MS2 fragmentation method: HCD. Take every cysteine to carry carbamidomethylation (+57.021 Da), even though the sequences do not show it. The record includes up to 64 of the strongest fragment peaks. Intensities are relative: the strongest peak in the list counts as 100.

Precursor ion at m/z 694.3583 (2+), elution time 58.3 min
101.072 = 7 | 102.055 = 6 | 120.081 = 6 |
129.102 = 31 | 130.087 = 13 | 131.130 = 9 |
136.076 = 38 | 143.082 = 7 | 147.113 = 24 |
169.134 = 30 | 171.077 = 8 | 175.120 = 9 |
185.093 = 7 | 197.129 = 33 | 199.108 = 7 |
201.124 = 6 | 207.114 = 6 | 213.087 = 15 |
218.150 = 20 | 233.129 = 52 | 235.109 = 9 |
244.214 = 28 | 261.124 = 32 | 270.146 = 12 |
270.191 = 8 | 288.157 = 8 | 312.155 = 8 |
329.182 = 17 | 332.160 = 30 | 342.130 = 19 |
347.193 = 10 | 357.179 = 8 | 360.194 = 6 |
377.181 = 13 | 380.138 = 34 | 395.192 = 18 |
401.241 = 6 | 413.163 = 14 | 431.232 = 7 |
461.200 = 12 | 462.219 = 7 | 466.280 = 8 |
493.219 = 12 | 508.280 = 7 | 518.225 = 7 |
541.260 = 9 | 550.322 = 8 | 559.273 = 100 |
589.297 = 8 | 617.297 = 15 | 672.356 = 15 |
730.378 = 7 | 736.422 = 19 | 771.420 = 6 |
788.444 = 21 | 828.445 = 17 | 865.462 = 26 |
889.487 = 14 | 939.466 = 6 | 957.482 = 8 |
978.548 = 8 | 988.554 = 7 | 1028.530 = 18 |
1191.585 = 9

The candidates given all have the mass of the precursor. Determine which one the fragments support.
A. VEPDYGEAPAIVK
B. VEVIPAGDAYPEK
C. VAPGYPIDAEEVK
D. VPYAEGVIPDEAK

Choice D, VPYAEGVIPDEAK. How many b and y ions does each candidate match? 1 for A, 1 for B, 1 for C and 15 for D.

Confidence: 0.99
Peak assignments:
mz,ion
147.11,y1
218.15,y2
347.19,y3
462.22,y4
559.27,y5
672.36,y6
771.42,y7
828.45,y8
957.48,y9
1028.53,y10
1191.59,y11
197.13,b2
360.19,b3
431.23,b4
617.30,b6
129.10,y1-H2O
130.09,y1-NH3
201.12,y2-NH3
329.18,y3-H2O
541.26,y5-H2O
939.47,y9-H2O
169.13,a2
589.30,a6
185.09,internal PD-CO
207.11,internal YA-CO
213.09,internal PD
233.13,internal PY-CO
235.11,internal YA
261.12,internal PY
332.16,internal PYA
342.13,internal PDE
357.18,internal AEGV
518.23,internal PYAEG
102.06,E immonium
136.08,Y immonium